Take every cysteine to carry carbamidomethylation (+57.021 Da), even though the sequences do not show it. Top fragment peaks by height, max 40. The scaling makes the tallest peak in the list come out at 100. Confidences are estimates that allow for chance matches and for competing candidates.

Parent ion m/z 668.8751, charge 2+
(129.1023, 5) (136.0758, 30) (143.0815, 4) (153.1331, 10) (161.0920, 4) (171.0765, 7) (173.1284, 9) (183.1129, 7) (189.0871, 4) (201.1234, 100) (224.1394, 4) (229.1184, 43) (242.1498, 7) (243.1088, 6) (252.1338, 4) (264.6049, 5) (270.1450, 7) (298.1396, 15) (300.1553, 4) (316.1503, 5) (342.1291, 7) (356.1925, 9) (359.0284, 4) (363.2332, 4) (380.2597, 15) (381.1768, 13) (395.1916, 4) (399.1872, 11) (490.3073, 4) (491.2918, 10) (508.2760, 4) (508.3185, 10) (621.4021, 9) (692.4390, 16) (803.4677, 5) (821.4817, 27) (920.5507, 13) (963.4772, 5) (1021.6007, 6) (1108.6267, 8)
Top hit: DLSTVEALQNLK[Label:13C(6)] (firm)
PTMs: a heavy SILAC label on K12
Precursor error: +1.1 ppm
Intensity explained: 76%
Protein: Acidic leucine-rich nuclear phosphoprotein 32 family member E (Anp32e, P97822)
Location: 102-113
Organism: Mus musculus
Neutral mass: 1335.736 Da
Ion assignments: y1 at 153.1331, y3 at 380.2597, y4 at 508.3185, y5 at 621.4021, y6 at 692.4390, y7 at 821.4817, y8 at 920.5507, y9 at 1021.6007, y10 at 1108.6267, b2 at 229.1184, b3 at 316.1503, y3-NH3 at 363.2332, y4-H2O at 490.3073, y4-NH3 at 491.2918, y7-H2O at 803.4677, b3-H2O at 298.1396, b4-H2O at 399.1872, a2 at 201.1234, int(ST-CO) at 161.0920, int(ST-H2O) at 171.0765, int(ST) at 189.0871, int(LQ) at 242.1498, int(QN) at 243.1088, int(VEA) at 300.1553, int(LQN) at 356.1925

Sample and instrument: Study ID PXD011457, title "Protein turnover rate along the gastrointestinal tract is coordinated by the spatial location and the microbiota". Sample: Mus musculus. The sample: treatment: germ-free. The protein sample was treated with trypsin for digestion. Fragmented using HCD.